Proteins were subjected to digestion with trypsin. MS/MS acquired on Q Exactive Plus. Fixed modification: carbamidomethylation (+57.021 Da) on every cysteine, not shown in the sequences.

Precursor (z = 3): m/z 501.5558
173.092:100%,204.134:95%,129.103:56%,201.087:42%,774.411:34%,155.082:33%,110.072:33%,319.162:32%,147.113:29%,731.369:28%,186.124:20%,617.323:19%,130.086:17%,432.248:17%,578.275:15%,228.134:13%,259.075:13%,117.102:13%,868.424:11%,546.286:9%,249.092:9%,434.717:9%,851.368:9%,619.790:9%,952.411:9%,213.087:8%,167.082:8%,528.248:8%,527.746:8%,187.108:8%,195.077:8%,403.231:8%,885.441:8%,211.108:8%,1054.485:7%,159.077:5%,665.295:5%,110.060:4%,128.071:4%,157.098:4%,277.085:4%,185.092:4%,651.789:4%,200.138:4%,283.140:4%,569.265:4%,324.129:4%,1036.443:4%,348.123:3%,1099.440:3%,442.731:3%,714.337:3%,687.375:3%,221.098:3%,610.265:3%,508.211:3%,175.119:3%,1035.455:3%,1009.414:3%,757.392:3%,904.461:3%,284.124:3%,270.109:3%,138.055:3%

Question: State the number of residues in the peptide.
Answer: A total of 14 residues.

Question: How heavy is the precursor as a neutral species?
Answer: Applying (m/z − 1.00728) × 3 yields 1501.646 Da.

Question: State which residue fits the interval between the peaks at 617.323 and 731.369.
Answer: With a residue mass of 114.043, asparagine (N) matches the gap of 114.046.

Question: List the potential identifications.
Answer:
- AEM[+15.9949]TGEHNANLN[+0.9840]GK 99%

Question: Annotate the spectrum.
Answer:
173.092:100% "a2",204.134:95% "y2",129.103:56% "y1-H2O",201.087:42% "b2",774.411:34% "?",155.082:33% "?",110.072:33% "immonium H",319.162:32% "y3",147.113:29% "y1",731.369:28% "y7",186.124:20% "y2-H2O",617.323:19% "y6",130.086:17% "y1-NH3",432.248:17% "y4",578.275:15% "y11(2+)",228.134:13% "internal NL",259.075:13% "internal EM[+15.9949]-H2O",117.102:13% "?",868.424:11% "y8",546.286:9% "y5",249.092:9% "internal M[+15.9949]T",434.717:9% "y8(2+)",851.368:9% "?",619.790:9% "y12-CH4SO(2+)",952.411:9% "?",213.087:8% "?",167.082:8% "?",528.248:8% "y10(2+) iso1",527.746:8% "y10(2+)",187.108:8% "y2-NH3",195.077:8% "?",403.231:8% "?",885.441:8% "?",211.108:8% "?",1054.485:7% "y10",159.077:5% "internal TG",665.295:5% "?",110.060:4% "?",128.071:4% "?",157.098:4% "?",277.085:4% "internal EM[+15.9949]",185.092:4% "?",651.789:4% "y12(2+)",200.138:4% "internal NL-CO",283.140:4% "?",569.265:4% "y11-H2O(2+)",324.129:4% "internal GEH",1036.443:4% "?",348.123:3% "b3",1099.440:3% "?",442.731:3% "?",714.337:3% "y7-NH3",687.375:3% "?",221.098:3% "?",610.265:3% "?",508.211:3% "?",175.119:3% "?",1035.455:3% "?",1009.414:3% "?",757.392:3% "?",904.461:3% "?",284.124:3% "b3-CH4SO",270.109:3% "?",138.055:3% "?"

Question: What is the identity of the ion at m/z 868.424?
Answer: The signal at m/z 868.424 is annotated y8: the last 8 residues (HNANLNGK), charge 1+.

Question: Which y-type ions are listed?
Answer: y1, y2, y3, y4, y5, y6, y7, y8, y10, y11 and y12.

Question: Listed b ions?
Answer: b2 and b3.

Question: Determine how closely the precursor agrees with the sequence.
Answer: The calculated m/z equals 501.5562; accordingly, the error equals -0.8 ppm.